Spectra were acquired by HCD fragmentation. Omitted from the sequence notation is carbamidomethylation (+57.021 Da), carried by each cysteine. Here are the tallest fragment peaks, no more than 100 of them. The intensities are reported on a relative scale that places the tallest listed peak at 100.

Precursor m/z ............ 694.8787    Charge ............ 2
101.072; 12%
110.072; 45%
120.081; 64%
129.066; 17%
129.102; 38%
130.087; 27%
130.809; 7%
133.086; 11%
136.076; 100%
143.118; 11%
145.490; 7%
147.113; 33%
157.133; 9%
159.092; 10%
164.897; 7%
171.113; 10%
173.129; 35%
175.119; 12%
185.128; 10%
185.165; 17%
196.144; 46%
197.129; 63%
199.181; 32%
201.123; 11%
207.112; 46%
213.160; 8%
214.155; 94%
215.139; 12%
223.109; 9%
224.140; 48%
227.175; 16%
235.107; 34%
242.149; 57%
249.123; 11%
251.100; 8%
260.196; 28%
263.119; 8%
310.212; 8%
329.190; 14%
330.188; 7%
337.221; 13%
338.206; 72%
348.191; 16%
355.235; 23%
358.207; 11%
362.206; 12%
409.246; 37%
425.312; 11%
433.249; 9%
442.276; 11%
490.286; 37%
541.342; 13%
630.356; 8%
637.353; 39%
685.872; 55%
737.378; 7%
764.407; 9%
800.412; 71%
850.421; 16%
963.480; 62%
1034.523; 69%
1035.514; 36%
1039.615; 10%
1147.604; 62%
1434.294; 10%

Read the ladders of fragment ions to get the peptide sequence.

With a charge of 2+, the precursor at m/z 694.8787 amounts to 1387.743 Da as a neutral molecule.

With water plus a proton (19.018) as the starting point, the y ladder from the C-terminus reads:
y1 147.113: +128.095 = K
y2 260.196: +113.083 = L/I
y4 490.286: +230.090 = possibly E + T, or M + V
y5 637.353: +147.067 = F
y6 800.412: +163.059 = Y
y7 963.480: +163.068 = Y
y8 1034.523: +71.043 = A
y9 1147.604: +113.081 = L/I
Final y -> MH+: 241.15 = possibly L/I + Q

b series, read from the N-terminus, beginning at a proton (1.007):
b2 242.149: +241.142 = possibly L/I + Q
b3 355.235: +113.086 = L/I

What the steps support is [gap 241.142]LAYYF[gap 230.090]LK; they leave the rest open. Read L as L or I.

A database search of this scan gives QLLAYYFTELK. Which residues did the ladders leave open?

The gap of 241.142 is QL, calculated 241.143.
The gap of 230.090 is TE, calculated 230.090.
Its calculated mass is 1387.739 Da, and the precursor gives 1387.743.

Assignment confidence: 0.99
What each peak is: 101.072 = a1, 120.081 = imm. F, 129.102 = y1-H2O, 130.087 = y1-NH3, 136.076 = imm. Y, 147.113 = y1, 157.133 = int LA-CO, 185.128 = int LA, 199.181 = int LL-CO, 207.112 = int AY-CO, 214.155 = a2, 224.140 = b2-H2O, 227.175 = int LL, 235.107 = int AY, 242.149 = b2, 249.123 = int FT, 260.196 = y2, 337.221 = b3-H2O, 338.206 = b3-NH3, 348.191 = int LAY, 355.235 = b3, 409.246 = b4-NH3, 490.286 = y4, 637.353 = y5, 685.872 = parent-H2O(2+), 800.412 = y6, 963.480 = y7, 1034.523 = y8, 1147.604 = y9